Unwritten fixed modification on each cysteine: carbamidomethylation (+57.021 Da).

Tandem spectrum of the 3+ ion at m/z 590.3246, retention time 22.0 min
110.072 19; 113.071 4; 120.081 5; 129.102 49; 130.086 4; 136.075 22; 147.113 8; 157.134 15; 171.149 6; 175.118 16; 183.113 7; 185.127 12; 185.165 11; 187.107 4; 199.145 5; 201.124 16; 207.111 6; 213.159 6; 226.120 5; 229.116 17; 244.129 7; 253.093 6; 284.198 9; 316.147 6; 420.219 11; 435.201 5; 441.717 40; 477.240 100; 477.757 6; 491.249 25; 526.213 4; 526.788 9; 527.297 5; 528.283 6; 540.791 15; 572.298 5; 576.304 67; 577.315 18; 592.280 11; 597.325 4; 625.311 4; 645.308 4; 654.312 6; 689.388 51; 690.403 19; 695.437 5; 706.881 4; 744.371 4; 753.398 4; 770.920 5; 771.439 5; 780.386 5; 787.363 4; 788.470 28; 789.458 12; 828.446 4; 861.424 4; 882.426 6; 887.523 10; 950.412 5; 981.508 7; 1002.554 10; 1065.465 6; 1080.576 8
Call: LDKSSVHDVVLVGGSTR 0.99
Elemental formula: C75H129N23O26 | Calculated monoisotopic mass: 1767.9479 Da | Precursor error: +2.3 ppm | Cleavages seen: 11 of 16 | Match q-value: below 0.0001 | Precursor neutral mass: 1767.952 Da | Residues the ladder does not order: S4-H7, G14-T16
Peak labels:
110.072 19 "imm. H"; 113.071 4 "?"; 120.081 5 "?"; 129.102 49 "?"; 130.086 4 "?"; 136.075 22 "?"; 147.113 8 "?"; 157.134 15 "?"; 171.149 6 "int(VV-28)"; 175.118 16 "y1"; 183.113 7 "?"; 185.127 12 "?"; 185.165 11 "int(VL-28)"; 187.107 4 "int(SV)"; 199.145 5 "int(VV)"; 201.124 16 "a2"; 207.111 6 "?"; 213.159 6 "int(VL)"; 226.120 5 "?"; 229.116 17 "b2"; 244.129 7 "int(DK)"; 253.093 6 "int(HD)"; 284.198 9 "?"; 316.147 6 "?"; 420.219 11 "y4"; 435.201 5 "?"; 441.717 40 "b8^2"; 477.240 100 "y5"; 477.757 6 "?"; 491.249 25 "b9^2"; 526.213 4 "?"; 526.788 9 "?"; 527.297 5 "?"; 528.283 6 "?"; 540.791 15 "b10^2"; 572.298 5 "?"; 576.304 67 "y6"; 577.315 18 "?"; 592.280 11 "?"; 597.325 4 "b11^2"; 625.311 4 "?"; 645.308 4 "?"; 654.312 6 "?"; 689.388 51 "y7"; 690.403 19 "?"; 695.437 5 "?"; 706.881 4 "y14^2"; 744.371 4 "?"; 753.398 4 "?"; 770.920 5 "y15^2"; 771.439 5 "y8-17"; 780.386 5 "?"; 787.363 4 "?"; 788.470 28 "y8"; 789.458 12 "?"; 828.446 4 "y16^2"; 861.424 4 "?"; 882.426 6 "b8"; 887.523 10 "y9"; 950.412 5 "?"; 981.508 7 "b9"; 1002.554 10 "y10"; 1065.465 6 "?"; 1080.576 8 "b10"

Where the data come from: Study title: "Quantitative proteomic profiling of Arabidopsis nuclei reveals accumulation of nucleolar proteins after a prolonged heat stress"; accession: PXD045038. Sample from Arabidopsis thaliana. The sample: strain: Col-0; material: seedling nuclei; time: 15-day-old seedlings; medium: MS medium with 1% sucrose; extract: nuclear protein extract. Enzymatic digestion was performed using trypsin. Which instrument? Q Exactive Plus.